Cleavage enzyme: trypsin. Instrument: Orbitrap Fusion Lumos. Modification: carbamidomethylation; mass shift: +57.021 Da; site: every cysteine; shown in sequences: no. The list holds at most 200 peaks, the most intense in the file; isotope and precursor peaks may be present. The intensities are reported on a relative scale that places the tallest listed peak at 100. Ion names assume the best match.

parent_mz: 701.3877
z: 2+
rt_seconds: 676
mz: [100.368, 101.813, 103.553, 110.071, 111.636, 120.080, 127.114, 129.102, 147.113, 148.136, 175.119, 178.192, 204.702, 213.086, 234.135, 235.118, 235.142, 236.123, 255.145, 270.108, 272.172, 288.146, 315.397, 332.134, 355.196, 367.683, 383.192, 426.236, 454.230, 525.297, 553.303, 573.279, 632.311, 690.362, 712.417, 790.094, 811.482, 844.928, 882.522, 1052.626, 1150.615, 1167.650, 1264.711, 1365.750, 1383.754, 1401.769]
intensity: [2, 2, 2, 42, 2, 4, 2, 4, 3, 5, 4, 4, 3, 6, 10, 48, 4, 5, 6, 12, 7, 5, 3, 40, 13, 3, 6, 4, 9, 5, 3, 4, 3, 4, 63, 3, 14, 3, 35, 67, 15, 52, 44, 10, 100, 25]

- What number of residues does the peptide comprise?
  The peptide has 13 residues.

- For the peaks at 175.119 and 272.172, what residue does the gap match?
  The residue mass of proline (P) is 97.053, which matches the gap of 97.053.

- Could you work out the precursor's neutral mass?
  From (m/z − 1.00728) × 2 we get 1400.761 Da.

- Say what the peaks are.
  175.119 -> y1 +R; 272.172 -> y2 +P; 712.417 -> y6; 811.482 -> y7 +V; 882.522 -> y8 +A; 1052.626 -> y10 +GI; 1167.650 -> y11 +D; 1264.711 -> y12 +P; 235.118 -> b2 +HP; 690.362 -> b7; 255.145 -> y2-NH3; 1150.615 -> y11-NH3; 332.134 -> b3-H2O; 573.279 -> b6-H2O; 1401.769 -> parent; 213.086 -> int(PD); 270.108 -> int(PDG); 383.192 -> int(PDGI); 454.230 -> int(PDGIA); 110.071 -> H immonium; 236.123 -> b2 isotope

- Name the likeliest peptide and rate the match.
  HPDGIAVPVMLPR
Posterior probability: 99%
Close rivals: -